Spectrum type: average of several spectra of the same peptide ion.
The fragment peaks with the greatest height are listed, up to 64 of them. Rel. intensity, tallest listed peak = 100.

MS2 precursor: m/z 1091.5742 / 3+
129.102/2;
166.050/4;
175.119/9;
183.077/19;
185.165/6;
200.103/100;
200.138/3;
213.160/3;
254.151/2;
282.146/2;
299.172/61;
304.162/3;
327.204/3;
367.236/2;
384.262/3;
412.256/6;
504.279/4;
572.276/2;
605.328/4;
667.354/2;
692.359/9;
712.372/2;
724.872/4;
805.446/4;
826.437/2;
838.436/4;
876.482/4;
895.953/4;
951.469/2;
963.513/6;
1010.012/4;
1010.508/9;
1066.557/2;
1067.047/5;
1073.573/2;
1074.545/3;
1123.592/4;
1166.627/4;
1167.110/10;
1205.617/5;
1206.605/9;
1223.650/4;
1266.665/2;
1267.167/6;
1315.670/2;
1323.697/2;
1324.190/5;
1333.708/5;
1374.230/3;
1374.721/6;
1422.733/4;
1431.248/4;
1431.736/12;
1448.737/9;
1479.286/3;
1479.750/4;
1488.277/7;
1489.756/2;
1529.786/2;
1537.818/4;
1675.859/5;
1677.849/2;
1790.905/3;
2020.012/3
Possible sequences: {"AQVINTNSLSLITQNNIN(+0.98)KNQSALSTSIER": 0.98}
Molecular formula: C136H234N42O51 | Intensity explained: 77% | Order not shown by the fragments: A1-Q2, N5-T6, S8-L11, T13-N15, N16-I17, N20-Q21, S27-I28
Peak identities: 200.10 b2+, 299.17 b3+, 183.08 b2-NH3+, 1431.74 y26++ isotope, 175.12 y1+, 1010.51 y18++ isotope, 692.36 y6+, 1448.74 y13+, 185.17 internal VI-CO, 963.51 y9+, 1267.17 y23++ isotope, 412.26 b4+, 1205.62 y11+, 1675.86 y15+, 1324.19 y24++ isotope, 1067.05 y19++ isotope, 1333.71 y12+, 805.45 y7+, 1010.01 y18++, 838.44 y15++, 504.28 y4+, 724.87 y13++, 1422.73 y26-NH3++, 1431.25 y26++, 605.33 y5+, 876.48 y8+, 213.16 internal VI, 384.26 a4+, 1074.55 y10-NH3+, 304.16 y2+, 327.20 internal VIN, 1323.70 y24++, 1266.67 y23++, 1066.56 y19++, 282.15 b3-NH3+, 667.35 y12++

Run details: The origin of the sample is Escherichia coli. How were the ions fragmented? By HCD.